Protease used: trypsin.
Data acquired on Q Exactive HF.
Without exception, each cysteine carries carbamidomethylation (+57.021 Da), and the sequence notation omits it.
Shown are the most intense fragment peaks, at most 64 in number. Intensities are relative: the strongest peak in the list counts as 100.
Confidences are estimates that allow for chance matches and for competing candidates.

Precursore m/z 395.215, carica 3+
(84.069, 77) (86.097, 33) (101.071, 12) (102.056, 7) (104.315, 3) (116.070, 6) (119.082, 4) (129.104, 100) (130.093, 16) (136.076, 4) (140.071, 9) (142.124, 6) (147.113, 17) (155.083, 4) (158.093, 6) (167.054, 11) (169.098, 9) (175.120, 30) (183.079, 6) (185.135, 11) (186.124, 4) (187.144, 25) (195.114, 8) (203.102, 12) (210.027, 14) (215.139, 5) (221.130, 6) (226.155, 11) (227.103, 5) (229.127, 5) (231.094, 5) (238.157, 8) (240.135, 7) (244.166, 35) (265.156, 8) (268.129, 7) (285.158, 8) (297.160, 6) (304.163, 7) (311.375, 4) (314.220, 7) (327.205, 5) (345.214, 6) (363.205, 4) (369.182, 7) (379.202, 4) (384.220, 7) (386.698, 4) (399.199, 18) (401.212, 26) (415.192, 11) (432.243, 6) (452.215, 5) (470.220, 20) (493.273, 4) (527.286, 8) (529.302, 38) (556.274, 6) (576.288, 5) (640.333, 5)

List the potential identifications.
TEKPAQPSTPK - very high, 99%

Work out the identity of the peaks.
129.10	y1-H2O
529.30	y5
244.17	y2
147.11	y1
101.07	immonium Q
203.10	a2
226.16	y2-H2O
527.29	b5
265.16	y5 2+
102.06	immonium E
345.21	y3
432.24	y4
231.09	b2
327.21	y3-H2O
640.33	y6-NH3

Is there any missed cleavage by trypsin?
Zero.

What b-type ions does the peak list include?
b2 and b5.